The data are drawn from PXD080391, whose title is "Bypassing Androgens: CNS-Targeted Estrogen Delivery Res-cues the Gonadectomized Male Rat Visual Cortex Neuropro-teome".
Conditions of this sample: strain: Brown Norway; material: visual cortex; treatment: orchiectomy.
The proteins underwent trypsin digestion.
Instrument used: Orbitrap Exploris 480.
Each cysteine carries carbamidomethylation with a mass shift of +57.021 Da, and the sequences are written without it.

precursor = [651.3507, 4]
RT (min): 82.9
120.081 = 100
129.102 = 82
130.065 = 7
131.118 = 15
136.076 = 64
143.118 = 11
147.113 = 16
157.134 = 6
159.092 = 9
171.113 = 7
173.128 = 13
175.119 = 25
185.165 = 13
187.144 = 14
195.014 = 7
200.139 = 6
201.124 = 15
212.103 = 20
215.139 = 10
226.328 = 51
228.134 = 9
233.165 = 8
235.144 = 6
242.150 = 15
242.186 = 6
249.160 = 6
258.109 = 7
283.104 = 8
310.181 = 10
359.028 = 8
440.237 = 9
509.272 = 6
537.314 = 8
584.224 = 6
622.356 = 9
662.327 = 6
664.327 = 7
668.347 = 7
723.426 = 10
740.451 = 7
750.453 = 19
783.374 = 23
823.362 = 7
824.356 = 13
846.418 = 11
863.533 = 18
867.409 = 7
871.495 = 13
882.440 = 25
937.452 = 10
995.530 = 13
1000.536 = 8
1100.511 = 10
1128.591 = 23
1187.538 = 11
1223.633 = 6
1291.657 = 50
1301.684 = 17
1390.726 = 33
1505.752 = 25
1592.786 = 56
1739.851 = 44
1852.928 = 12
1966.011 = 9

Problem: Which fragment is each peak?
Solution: imm. F at 120.081, imm. Y at 136.076, int SL-CO at 173.128, y1 at 175.119, int SL at 201.124, int PN at 212.103, y5 3+ at 215.139, b2 at 242.186, int QE at 258.109, b6-H2O 2+ at 310.181, int PNPSL at 509.272, int PNPSLL at 622.356, y6-NH3 at 723.426, y6 at 740.451, b7 at 750.453, b8 at 863.533, y7 at 871.495, y8 at 1000.536, y9 at 1128.591, y10 at 1291.657, y11 at 1390.726, y12 at 1505.752, y13 at 1592.786, y14 at 1739.851, y15 at 1852.928, y16 at 1966.011

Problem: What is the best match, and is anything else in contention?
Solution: LKPNPSLLFSDVYQEMPAQLRR
Conf.: 0.99
Apparently also in the isolation window: LQQELDDLLVDLDHQR (3+), giving b2 at 242.150, y3 at 440.237, y5 at 668.347, y6 at 783.374, y7 at 882.440, y8 at 995.530, y10 at 1223.633